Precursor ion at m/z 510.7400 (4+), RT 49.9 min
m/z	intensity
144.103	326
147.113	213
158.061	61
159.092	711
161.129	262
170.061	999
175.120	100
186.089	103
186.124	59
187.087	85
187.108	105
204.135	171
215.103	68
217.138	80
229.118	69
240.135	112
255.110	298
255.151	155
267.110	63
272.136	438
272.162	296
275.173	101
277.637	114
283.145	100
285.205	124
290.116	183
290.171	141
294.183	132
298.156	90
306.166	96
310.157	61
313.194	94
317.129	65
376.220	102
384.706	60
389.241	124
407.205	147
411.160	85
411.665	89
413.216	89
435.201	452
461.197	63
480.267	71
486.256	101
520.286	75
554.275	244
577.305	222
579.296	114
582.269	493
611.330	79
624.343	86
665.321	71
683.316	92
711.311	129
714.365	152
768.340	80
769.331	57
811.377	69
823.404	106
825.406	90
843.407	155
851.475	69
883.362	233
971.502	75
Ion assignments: 147.113 [y1], 159.092 [W immonium], 255.110 [b2-NH3], 267.110 [EH internal], 272.136 [b2], 272.162 [y2-H2O], 290.171 [y2], 389.241 [y3], 407.205 [a3], 435.201 [b3], 486.256 [y8^2+], 520.286 [y4], 554.275 [a4], 577.305 [y5], 579.296 [y9^2+], 582.269 [b4], 665.321 [y11^2+], 683.316 [a5], 711.311 [b5], 714.365 [y6], 768.340 [b6], 825.406 [y7-H2O], 843.407 [y7], 883.362 [b7], 971.502 [y8]
Putative IDs:
- DRYFEGDWKEHGMVE(me)K, probability 70%
- DRYFEGDWKEHGMVEK(me), probability 20%
Too few site-determining ions to place the modification firmly.
Source protein: Hydrazine synthase subunit alpha (kuste2861, Q1Q0T2)
Residues: 174-189
Species: Kuenenia stuttgartiensis

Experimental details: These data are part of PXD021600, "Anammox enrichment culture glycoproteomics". Species listed for the study: Candidatus Kuenenia stuttgartensis and Candidatus Brocadia sapporoensis. Conditions of this sample: material: enrichment culture biomass. The enzyme used for digestion was trypsin. The spectra come from Q Exactive, and fragmentation was by HCD.